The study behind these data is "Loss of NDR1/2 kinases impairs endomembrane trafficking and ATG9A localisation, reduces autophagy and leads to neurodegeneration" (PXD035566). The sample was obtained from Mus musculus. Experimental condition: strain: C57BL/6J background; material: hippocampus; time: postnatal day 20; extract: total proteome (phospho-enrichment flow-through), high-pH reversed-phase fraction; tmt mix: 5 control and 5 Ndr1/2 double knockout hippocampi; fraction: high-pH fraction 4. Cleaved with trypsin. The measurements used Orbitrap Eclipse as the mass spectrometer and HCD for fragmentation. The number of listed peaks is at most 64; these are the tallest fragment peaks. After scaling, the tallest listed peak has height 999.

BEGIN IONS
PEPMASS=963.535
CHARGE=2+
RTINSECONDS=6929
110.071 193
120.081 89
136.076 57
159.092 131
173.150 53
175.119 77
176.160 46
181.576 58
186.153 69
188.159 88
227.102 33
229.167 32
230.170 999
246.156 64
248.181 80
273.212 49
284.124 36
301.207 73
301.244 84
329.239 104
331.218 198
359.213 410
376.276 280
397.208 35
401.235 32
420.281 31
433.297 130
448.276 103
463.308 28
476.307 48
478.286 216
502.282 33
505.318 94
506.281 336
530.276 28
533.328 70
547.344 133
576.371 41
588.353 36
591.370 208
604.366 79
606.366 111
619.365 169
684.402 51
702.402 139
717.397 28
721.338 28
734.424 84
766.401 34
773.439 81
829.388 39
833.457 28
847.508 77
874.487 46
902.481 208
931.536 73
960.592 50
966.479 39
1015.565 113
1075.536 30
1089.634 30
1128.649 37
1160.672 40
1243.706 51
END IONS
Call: (+229.16)-EFIM(+15.99)AELLQTEK(+229.16)
Posterior probability: 0.50
Other possibilities: (+229.16)-EFIM(+15.99)AELIQTEK(+229.16) (confidence 0.50)
The I/L forms fit the peaks equally well.
Observed mass: 1925.055 Da
Labelled peaks, assuming the first:
120.081	Imm-F
230.170	cleaved tag
331.218	a1
359.213	b1
376.276	y1
478.286	a2
505.318	y2
506.281	b2
588.353	y3-H2O
591.370	a3
606.366	y3
619.365	b3
702.402	b4-CH4SO
717.397	y4-NH3
734.424	y4
766.401	b4
773.439	b5-CH4SO
847.508	y5
902.481	b6-CH4SO
931.536	precursor-CH4SO^2
960.592	y6
966.479	b6
1015.565	b7-CH4SO
1089.634	y7
1128.649	b8-CH4SO
1160.672	y8
1243.706	y9-CH4SO